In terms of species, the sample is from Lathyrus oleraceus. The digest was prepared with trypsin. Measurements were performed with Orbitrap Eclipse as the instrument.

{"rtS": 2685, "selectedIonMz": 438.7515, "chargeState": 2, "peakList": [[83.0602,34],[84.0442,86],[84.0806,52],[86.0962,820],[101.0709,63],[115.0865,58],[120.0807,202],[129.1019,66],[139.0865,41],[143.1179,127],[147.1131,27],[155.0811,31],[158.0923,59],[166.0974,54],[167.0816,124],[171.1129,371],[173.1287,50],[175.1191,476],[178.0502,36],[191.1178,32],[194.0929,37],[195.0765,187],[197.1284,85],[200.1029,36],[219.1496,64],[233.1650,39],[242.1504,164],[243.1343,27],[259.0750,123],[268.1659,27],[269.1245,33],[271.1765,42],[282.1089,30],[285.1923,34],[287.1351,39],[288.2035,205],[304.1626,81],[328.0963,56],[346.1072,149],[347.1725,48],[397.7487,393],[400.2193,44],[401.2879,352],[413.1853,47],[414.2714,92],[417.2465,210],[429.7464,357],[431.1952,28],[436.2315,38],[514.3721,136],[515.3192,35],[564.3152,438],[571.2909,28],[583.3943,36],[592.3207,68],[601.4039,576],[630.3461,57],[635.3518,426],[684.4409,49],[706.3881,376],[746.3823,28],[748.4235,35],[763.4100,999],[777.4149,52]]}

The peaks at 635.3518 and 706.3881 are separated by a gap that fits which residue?
Observed 71.0363, residue mass 71.0371, matched to alanine (A).

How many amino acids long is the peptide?
8 amino acid residues.

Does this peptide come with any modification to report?
Nope.

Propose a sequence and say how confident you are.
  LGAAFIER: 0.99

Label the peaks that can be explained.
84.0442 E-H2O immonium
86.0962 L/I immonium
120.0807 F immonium
143.1179 a2
158.0923 y1-NH3
171.1129 b2
175.1191 y1
200.1029 GAA internal
242.1504 b3
243.1343 IE internal
287.1351 y2-NH3
304.1626 y2
347.1725 GAAF internal
400.2193 y3-NH3
417.2465 y3
429.7464 parent-H2O++
564.3152 y4
635.3518 y5
706.3881 y6
746.3823 y7-NH3
763.4100 y7